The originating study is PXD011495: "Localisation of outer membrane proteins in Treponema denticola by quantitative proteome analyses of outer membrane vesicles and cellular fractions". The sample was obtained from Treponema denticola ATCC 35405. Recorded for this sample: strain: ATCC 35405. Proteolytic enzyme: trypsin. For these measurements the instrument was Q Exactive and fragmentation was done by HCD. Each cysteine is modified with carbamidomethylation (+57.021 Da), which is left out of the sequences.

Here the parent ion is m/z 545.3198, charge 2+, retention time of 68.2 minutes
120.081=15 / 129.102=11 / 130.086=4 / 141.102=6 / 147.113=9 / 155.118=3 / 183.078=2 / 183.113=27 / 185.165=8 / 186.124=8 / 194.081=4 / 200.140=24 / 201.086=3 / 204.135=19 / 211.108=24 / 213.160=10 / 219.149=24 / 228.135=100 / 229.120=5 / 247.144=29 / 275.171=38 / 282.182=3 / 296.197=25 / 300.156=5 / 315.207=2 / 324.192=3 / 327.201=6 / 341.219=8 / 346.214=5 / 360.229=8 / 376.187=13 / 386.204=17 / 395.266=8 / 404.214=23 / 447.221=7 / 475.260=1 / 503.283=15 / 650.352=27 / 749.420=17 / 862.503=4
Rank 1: LNIVFVEAGK
Reliability: very high
Not ruled out: nothing close
Mods: none | Bond coverage: 8 of 9 | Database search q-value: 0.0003 | Neutral mass: 1088.625 Da
Explained peaks: Imm-F 120.081; y1-H2O+ 129.102; y1-NH3+ 130.086; y1+ 147.113; internal-EA-H2O 183.078; internal-IV-CO 185.165; y2-H2O+ 186.124; a2+ 200.140; internal-EA 201.086; y2+ 204.135; b2-NH3+ 211.108; internal-IV 213.160; internal-VF-CO 219.149; b2+ 228.135; internal-VE 229.120; internal-VF 247.144; y3+ 275.171; internal-VEA 300.156; b3-NH3+ 324.192; internal-NIV 327.201; b3+ 341.219; internal-VFV 346.214; internal-IVF 360.229; internal-FVE 376.187; y4-H2O+ 386.204; y4+ 404.214; internal-FVEA 447.221; y5+ 503.283; y6+ 650.352; y7+ 749.420; y8+ 862.503